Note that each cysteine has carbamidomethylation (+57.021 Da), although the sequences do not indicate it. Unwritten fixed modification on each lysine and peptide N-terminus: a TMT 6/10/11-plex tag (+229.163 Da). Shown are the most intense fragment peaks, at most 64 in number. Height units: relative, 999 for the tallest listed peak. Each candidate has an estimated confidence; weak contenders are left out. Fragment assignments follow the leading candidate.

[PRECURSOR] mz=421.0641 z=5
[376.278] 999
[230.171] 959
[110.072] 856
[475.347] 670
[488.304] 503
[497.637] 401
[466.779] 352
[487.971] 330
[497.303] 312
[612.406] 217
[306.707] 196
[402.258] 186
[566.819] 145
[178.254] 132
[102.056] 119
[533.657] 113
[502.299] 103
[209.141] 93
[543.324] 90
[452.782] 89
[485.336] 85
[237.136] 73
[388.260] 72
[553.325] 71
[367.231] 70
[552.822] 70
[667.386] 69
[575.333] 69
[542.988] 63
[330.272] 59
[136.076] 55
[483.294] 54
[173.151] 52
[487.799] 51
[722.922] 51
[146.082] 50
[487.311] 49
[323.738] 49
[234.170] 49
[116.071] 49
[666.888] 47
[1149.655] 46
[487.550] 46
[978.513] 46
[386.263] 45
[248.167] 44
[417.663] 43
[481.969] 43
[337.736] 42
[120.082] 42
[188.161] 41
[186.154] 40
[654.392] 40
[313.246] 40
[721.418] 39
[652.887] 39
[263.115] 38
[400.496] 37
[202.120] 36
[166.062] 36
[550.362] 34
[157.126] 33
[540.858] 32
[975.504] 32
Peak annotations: immonium E at 102.056; immonium H at 110.072; internal HV-CO at 209.141; tag ion at 230.171; internal HV at 237.136; y3++ at 306.707; b2++ at 337.736; y1 at 376.278; b3++ at 402.258; prec-NH3^5 at 417.663; b4++ at 466.779; y2 at 475.347; y4++ at 485.336; internal KE at 487.311; b7+++ at 497.303; b7+++ 13C at 497.637; b5++ at 502.299; y5-H2O++ at 540.858; b8+++ at 542.988; b8+++ 13C at 543.324; b6++ at 566.819; y3 at 612.406
Leading candidate: SKEEAEKHVK (secure, 99%)
PTMs: only the fixed ones; Monoisotopic mass: 2100.2714 Da; Share of listed intensity explained: 67%; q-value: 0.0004; Order not fixed by the main ion series: S1-K2

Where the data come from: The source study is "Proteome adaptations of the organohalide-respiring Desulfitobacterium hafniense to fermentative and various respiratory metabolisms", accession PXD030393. Biological source: Desulfitobacterium hafniense DCB-2. The sample: strain: DCB-2; material: cells; extract: OFF-Gel peptide fraction; fraction: 09. Digestion protease: trypsin. Instrument: Orbitrap Fusion Lumos; fragmentation: HCD.